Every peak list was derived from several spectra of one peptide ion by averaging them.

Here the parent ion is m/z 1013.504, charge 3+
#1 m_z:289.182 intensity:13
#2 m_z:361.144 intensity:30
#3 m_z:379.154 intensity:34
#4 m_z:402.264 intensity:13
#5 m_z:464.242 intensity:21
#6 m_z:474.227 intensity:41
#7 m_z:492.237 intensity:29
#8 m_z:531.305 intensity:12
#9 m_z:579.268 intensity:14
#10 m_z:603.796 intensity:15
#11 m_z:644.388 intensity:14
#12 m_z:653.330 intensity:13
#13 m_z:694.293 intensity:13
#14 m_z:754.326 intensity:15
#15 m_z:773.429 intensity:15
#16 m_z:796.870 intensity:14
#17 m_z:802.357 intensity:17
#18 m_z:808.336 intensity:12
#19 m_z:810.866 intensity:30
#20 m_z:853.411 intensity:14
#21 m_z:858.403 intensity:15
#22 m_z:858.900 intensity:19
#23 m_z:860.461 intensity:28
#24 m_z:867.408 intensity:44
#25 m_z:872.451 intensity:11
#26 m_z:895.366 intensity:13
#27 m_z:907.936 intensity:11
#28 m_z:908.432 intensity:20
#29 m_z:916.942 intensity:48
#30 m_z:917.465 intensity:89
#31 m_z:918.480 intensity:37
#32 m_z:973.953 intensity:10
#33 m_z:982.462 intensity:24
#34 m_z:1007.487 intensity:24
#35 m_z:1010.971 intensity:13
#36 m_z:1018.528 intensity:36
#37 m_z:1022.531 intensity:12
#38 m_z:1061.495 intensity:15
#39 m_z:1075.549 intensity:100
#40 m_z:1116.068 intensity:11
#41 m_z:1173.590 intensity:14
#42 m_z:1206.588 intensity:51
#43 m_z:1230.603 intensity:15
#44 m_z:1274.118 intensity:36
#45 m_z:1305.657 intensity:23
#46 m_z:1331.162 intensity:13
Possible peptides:
1) GGYTISDNSTGNKPDLIVMGTGSELEIAAK [0.70]
2) GGYTISDNSTGNKPDIIVMGTGSELEIAAK [0.25]
What each peak is for the first candidate:
#1 m_z:289.182 intensity:13 ann:y3
#2 m_z:361.144 intensity:30 ann:b4-H2O
#3 m_z:379.154 intensity:34 ann:b4
#4 m_z:402.264 intensity:13 ann:y4
#5 m_z:464.242 intensity:21 ann:a5
#6 m_z:474.227 intensity:41 ann:b5-H2O
#7 m_z:492.237 intensity:29 ann:b5
#8 m_z:531.305 intensity:12 ann:y5
#9 m_z:579.268 intensity:14 ann:b6
#10 m_z:603.796 intensity:15 ann:y12++
#11 m_z:644.388 intensity:14 ann:y6
#12 m_z:653.330 intensity:13 ann:y13++
#13 m_z:694.293 intensity:13 ann:b7
#14 m_z:754.326 intensity:15 ann:b15++
#15 m_z:773.429 intensity:15 ann:y7
#16 m_z:796.870 intensity:14 ann:?
#17 m_z:802.357 intensity:17 ann:b16-NH3++
#18 m_z:808.336 intensity:12 ann:b8
#19 m_z:810.866 intensity:30 ann:b16++
#20 m_z:853.411 intensity:14 ann:?
#21 m_z:858.403 intensity:15 ann:b17-H2O++
#22 m_z:858.900 intensity:19 ann:b17-NH3++
#23 m_z:860.461 intensity:28 ann:y8
#24 m_z:867.408 intensity:44 ann:b17++
#25 m_z:872.451 intensity:11 ann:y17++
#26 m_z:895.366 intensity:13 ann:b9
#27 m_z:907.936 intensity:11 ann:b18-H2O++
#28 m_z:908.432 intensity:20 ann:b18-NH3++
#29 m_z:916.942 intensity:48 ann:b18++
#30 m_z:917.465 intensity:89 ann:?
#31 m_z:918.480 intensity:37 ann:?
#32 m_z:973.953 intensity:10 ann:b19-NH3++
#33 m_z:982.462 intensity:24 ann:b19++
#34 m_z:1007.487 intensity:24 ann:prec-H2O+++
#35 m_z:1010.971 intensity:13 ann:b20++
#36 m_z:1018.528 intensity:36 ann:y10
#37 m_z:1022.531 intensity:12 ann:?
#38 m_z:1061.495 intensity:15 ann:b21++
#39 m_z:1075.549 intensity:100 ann:y11
#40 m_z:1116.068 intensity:11 ann:y22++
#41 m_z:1173.590 intensity:14 ann:?
#42 m_z:1206.588 intensity:51 ann:y12
#43 m_z:1230.603 intensity:15 ann:y24++
#44 m_z:1274.118 intensity:36 ann:y25++
#45 m_z:1305.657 intensity:23 ann:y13
#46 m_z:1331.162 intensity:13 ann:?

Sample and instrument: Source species: Zea mays. Dissociation method: CID.